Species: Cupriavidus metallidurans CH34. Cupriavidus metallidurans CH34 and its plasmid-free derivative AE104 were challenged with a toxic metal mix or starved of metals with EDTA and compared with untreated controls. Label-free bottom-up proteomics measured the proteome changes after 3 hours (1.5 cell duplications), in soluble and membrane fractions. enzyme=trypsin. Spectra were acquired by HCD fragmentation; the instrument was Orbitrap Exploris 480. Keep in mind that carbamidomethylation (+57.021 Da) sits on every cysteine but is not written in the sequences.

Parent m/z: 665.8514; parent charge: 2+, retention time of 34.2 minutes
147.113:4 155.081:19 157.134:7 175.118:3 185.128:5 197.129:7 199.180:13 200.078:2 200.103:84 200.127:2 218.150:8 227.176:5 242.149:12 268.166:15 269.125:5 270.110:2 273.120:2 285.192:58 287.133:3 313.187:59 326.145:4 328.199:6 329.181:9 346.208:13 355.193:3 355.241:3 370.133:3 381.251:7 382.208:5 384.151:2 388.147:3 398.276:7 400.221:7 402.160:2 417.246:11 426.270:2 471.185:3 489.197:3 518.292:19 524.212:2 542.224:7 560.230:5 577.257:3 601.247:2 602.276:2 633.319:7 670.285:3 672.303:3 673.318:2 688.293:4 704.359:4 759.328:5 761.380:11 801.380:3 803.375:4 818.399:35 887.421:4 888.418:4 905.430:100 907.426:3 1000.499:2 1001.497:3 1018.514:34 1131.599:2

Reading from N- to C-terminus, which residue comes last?
Lysine, i.e. K.

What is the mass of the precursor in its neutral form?
Take the m/z, subtract 1.00728, multiply what remains by 2, and you get 1329.688 Da.

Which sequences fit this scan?
AGALISGGADTAQAK [secure]

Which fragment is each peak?
147.11 is y1, 218.15 is y2, 346.21 is y3, 417.25 is y4, 518.29 is y5, 633.32 is y6, 704.36 is y7, 761.38 is y8, 818.40 is y9, 905.43 is y10, 1018.51 is y11, 1131.60 is y12, 200.10 is b3, 313.19 is b4, 426.27 is b5, 328.20 is y3-H2O, 329.18 is y3-NH3, 400.22 is y4-NH3, 801.38 is y9-NH3, 887.42 is y10-H2O, 1000.50 is y11-H2O, 1001.50 is y11-NH3, 285.19 is a4, 398.28 is a5, 157.13 is internal-AL-CO, 185.13 is internal-AL, 199.18 is internal-LI-CO, 227.18 is internal-LI, 242.15 is internal-GAL, 273.12 is internal-SGGA, 888.42 is y10-H2O M+1